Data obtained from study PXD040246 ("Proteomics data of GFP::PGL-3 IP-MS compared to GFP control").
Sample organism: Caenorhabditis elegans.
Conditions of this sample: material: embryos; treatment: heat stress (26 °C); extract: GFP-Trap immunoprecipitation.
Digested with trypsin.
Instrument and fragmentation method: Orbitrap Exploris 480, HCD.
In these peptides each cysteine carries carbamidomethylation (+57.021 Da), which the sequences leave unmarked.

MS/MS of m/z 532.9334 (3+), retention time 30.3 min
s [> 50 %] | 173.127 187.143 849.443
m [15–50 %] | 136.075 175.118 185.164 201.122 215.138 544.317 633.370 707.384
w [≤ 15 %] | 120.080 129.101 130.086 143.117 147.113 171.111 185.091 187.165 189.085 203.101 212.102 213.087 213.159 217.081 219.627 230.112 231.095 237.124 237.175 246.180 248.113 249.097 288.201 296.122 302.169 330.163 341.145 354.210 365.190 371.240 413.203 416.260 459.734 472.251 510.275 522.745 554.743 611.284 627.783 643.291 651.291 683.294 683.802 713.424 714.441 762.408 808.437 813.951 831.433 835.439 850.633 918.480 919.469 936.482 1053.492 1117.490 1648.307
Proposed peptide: SLETTEQTYQQLR, 99%
Chemical formula: C67H109N19O26
Calculated mass: 1595.7791 Da
Share of listed intensity explained: 33%
Species: Caenorhabditis elegans
Precursor neutral mass: 1595.778 Da
Labelled peaks: 136.08 immonium Y | 173.13 a2 | 175.12 y1 | 201.12 b2 | 288.20 y2 | 302.17 a3 | 330.16 b3 | 413.20 b4-H2O | 416.26 y3 | 459.73 y7-H2O^2+ | 544.32 y4 | 643.29 b6-H2O | 707.38 y5 | 808.44 y6 | 918.48 y7-H2O | 919.47 y7-NH3 | 936.48 y7